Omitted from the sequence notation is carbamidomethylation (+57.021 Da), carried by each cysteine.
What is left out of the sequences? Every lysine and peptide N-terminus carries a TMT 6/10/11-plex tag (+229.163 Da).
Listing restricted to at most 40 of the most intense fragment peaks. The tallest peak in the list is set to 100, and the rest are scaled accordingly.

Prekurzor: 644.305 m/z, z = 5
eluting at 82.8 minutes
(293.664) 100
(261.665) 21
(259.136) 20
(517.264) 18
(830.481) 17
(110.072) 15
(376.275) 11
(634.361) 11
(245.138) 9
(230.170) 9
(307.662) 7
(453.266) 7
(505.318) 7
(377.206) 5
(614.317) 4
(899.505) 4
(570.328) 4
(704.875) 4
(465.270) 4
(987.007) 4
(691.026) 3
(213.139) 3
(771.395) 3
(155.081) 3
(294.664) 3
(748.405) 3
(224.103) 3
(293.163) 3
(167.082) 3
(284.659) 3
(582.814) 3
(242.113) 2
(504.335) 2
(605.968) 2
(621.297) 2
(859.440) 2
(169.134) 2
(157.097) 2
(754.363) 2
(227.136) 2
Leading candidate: M[Oxidation]AS[Phospho]PPPSGPPSAAHTPFHQS[Phospho]PVEEK (99%)
PTMs: oxidation on M1, phosphorylation on S3 and phosphorylation on S20 | Molecular formula: C130[13C]8H213N33[15N]2O47P2S | Calculated mass: 3216.4758 Da | Matched intensity: 35% | Bonds covered: 5 of 24 | Protein: Microtubule-associated protein 1A (Map1a, Q9QYR6) | Position in protein: 989-1013 | Organism: Mus musculus | Order taken from the database: A2-S20, P21-V22
Assigned peaks: 110.07: immonium H; 224.10: int(PSG-H2O); 230.17: cleaved tag; 242.11: int(PSG); 376.28: y1; 377.21: b1; 505.32: y2; 517.26: b3-H3PO4; 582.81: y8-H3PO4++; 614.32: b4-H3PO4; 634.36: y3; 704.88: y10-H3PO4++; 830.48: y5; 859.44: y13-H3PO4++; 899.51: y6-H3PO4; 987.01: y16-H3PO4++

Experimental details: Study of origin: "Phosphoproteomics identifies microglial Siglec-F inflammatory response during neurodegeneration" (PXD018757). Species: Mus musculus. Phosphoproteomics of mouse models of neurodegeneration (CK-p25, 5XFAD, Tau P301S) in hippocampus and cortex, compared with wild-type or control mice. TMT-multiplexed peptides were enriched for phosphotyrosine, MAPK/CDK substrate motifs or global phosphopeptides. The sample: method: TMT labelled, phosphopeptide enrichment, LC-MS/MS. Enzyme used for proteolysis: trypsin. Fragmentation by HCD.